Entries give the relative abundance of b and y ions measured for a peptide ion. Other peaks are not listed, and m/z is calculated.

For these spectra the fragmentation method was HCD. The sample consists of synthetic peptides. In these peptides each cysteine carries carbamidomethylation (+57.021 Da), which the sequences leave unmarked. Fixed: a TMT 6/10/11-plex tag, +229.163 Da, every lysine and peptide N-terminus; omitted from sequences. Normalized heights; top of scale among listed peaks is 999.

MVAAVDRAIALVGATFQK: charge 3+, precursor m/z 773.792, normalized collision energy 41
361.211   929 (b1), 376.276   999 (y1), 460.279   509 (b2), 486.779   280 (b7++), 504.334   500 (y2), 531.316   360 (b3),
578.839   180 (b9++), 602.353   749 (b4), 614.358   340 (b10++), 651.403   470 (y3), 670.900   290 (b11++), 701.422   480 (b5),
720.434   270 (b12++), 748.945   340 (b13++), 752.450   899 (y4), 784.463   270 (b14++), 816.449   539 (b6), 823.488   200 (y5),
834.987   140 (b15++), 880.509   609 (y6), 930.549   150 (y16++), 979.577   250 (y7), 980.083   140 (y17++), 1163.699   140 (y9),
1347.820   120 (y11)

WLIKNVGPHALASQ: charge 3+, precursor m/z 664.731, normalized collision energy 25
147.076   615 (y1), 234.108   999 (y2), 305.146   231 (y3), 418.230   307 (y4), 489.267   231 (y5), 500.341   154 (b4++),
557.363   307 (b5++), 606.897   615 (b6++), 635.408   615 (b7++), 723.378   77 (y7), 752.464   768 (b9++), 780.400   154 (y8),
787.982   538 (b10++), 788.972   154 (y13++), 844.524   384 (b11++), 880.043   538 (b12++), 923.559   231 (b13++)

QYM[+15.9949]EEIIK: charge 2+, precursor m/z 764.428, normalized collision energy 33
358.229   999 (b1), 376.276   969 (y1), 489.360   450 (y2), 521.292   400 (b2), 602.444   290 (y3), 668.328   70 (b3),
731.486   230 (y4), 797.370   60 (b4), 860.529   170 (y5), 926.413   120 (b5), 1007.564   50 (y6), 1039.497   110 (b6),
1152.581   100 (b7), 1170.628   90 (y7)

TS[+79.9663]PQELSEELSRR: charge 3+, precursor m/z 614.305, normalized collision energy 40
166.114   40 (y2++), 175.119   999 (y1), 209.630   50 (y3++), 266.172   260 (y4++), 330.693   270 (y5++), 331.220   220 (y2),
395.214   80 (y6++), 418.252   519 (y3), 438.730   190 (y7++), 495.272   380 (y8++), 498.216   180 (b2), 531.336   110 (y4),
559.794   70 (y9++), 660.379   110 (y5), 672.349   509 (y11++), 723.328   120 (b4), 789.421   60 (y6), 852.370   140 (b5),
876.453   100 (y7)

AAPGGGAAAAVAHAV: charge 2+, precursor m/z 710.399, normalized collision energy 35
189.123   41 (y2), 301.207   408 (b1), 326.182   999 (y3), 372.244   734 (b2), 397.219   326 (y4), 496.288   61 (y5),
526.319   20 (b4), 567.325   41 (y6), 583.340   41 (b5), 616.341   265 (b13++), 638.362   41 (y7), 640.362   122 (b6),
651.859   184 (b14++), 711.399   204 (b7), 782.436   184 (b8), 853.473   265 (b9), 924.510   510 (b10), 1023.578   408 (b11),
1048.553   61 (y13), 1094.616   653 (b12)

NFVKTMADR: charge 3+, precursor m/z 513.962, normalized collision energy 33
175.119   999 (y1), 290.146   20 (y2), 344.213   90 (b1), 361.183   20 (y3), 474.308   200 (b4++), 475.768   50 (y6++),
491.282   100 (b2), 524.831   220 (b5++), 590.350   230 (b3), 593.271   30 (y5), 598.837   100 (y8++), 625.870   120 (b7++),
683.384   949 (b8++)

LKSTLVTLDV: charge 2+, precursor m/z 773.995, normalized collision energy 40
118.086   30 (y1), 233.113   140 (y2), 343.254   80 (b1), 346.197   10 (y3), 501.342   999 (b5++), 550.876   569 (b6++),
601.400   250 (b7++), 657.942   20 (b8++), 700.512   30 (b2), 715.455   110 (b9++), 787.544   30 (b3), 888.592   70 (b4),
1001.676   80 (b5), 1100.744   40 (b6), 1201.792   20 (b7)

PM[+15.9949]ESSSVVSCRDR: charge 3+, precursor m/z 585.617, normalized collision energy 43
175.119   999 (y1), 290.146   90 (y2), 347.158   60 (y5++), 396.693   60 (y6++), 446.227   70 (y7++), 474.258   70 (b2),
489.743   80 (y8++), 533.259   100 (y9++), 576.775   260 (y10++), 603.301   110 (b3), 641.296   90 (y11++), 690.333   70 (b4),
693.310   70 (y5), 733.352   40 (b11++), 777.365   90 (b5), 792.378   70 (y6), 864.397   120 (b6), 963.465   40 (b7)

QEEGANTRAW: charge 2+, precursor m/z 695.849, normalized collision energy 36
205.097   400 (y1), 276.134   260 (y2), 358.229   699 (b1), 432.235   140 (y3), 487.271   649 (b2), 533.283   160 (y4),
558.286   859 (b8++), 593.804   110 (b9++), 616.314   659 (b3), 647.326   120 (y5), 673.335   779 (b4), 718.363   120 (y6),
744.373   999 (b5), 775.385   869 (y7), 858.415   949 (b6), 904.427   629 (y8), 959.463   450 (b7), 1033.470   709 (y9)

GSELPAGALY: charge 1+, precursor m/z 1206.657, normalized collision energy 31
287.192   30 (b1), 295.165   20 (y2), 374.224   70 (b2), 503.266   909 (b3), 591.314   190 (y6), 616.350   999 (b4),
704.398   40 (y7), 713.403   130 (b5), 784.440   250 (b6), 841.462   320 (b7), 912.499   529 (b8), 1025.583   260 (b9)

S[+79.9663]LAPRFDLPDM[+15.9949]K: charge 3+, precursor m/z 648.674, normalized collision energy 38
368.199   230 (y4++), 376.276   350 (y1), 397.169   340 (b1), 417.725   140 (b5++), 424.741   20 (y5++), 510.253   90 (b2),
523.311   340 (y2), 548.773   999 (b7++), 581.290   759 (b3), 605.315   190 (b8++), 638.338   80 (y3), 682.366   230 (y9++),
711.355   230 (b10++), 717.884   60 (y10++), 735.391   280 (y4), 774.426   80 (y11++), 848.475   150 (y5)

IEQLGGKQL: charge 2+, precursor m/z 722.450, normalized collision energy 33
343.254   880 (b1), 472.297   834 (b2), 592.874   513 (b7++), 600.355   605 (b3), 617.418   92 (y3), 656.903   742 (b8++),
674.440   192 (y4), 713.440   999 (b4), 731.461   917 (y5), 770.461   174 (b5), 827.482   64 (b6), 844.545   358 (y6),
972.604   339 (y7), 1101.646   550 (y8)